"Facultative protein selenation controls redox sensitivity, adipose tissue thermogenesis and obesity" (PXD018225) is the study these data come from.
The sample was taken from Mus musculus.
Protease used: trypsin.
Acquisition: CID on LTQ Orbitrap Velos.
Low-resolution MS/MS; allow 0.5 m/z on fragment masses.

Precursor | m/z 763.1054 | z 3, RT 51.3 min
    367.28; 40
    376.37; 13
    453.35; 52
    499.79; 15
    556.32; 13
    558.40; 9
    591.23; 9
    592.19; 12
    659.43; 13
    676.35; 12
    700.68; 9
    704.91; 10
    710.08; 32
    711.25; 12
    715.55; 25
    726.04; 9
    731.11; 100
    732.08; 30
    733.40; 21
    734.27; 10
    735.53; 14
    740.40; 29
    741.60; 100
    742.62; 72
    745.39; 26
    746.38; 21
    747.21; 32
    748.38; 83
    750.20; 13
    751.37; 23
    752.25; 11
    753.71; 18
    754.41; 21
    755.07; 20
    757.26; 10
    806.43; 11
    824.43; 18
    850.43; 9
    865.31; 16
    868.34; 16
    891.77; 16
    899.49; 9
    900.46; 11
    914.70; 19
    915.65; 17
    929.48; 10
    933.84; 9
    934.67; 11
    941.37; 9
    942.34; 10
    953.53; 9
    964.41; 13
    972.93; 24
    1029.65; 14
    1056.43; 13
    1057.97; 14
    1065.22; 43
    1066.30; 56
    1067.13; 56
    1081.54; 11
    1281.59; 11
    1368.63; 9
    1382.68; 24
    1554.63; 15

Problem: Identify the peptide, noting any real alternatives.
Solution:
1. (tmt)-LSQTFFQVSDGDK(tmt)K(tmt) (99%)

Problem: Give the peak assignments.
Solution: 376.37 y(1) | 733.40 y(2) | 367.28 y(2)++ | 453.35 y(4)++ | 741.60 y(9)++ | 929.48 y(12)++ | 972.93 y(13)++ | 558.40 b(3) | 659.43 b(4) | 806.43 b(5) | 953.53 b(6) | 1081.54 b(7) | 591.23 b(8)++ | 1382.68 b(10) | 1554.63 b(12) | 715.55 y(2)-H2O | 757.26 parent-H2O+++ | 734.27 y(2) iso1

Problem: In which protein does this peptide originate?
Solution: Dedicator of cytokinesis protein 2 (Dock2, Q8C3J5), residues 1781 to 1794.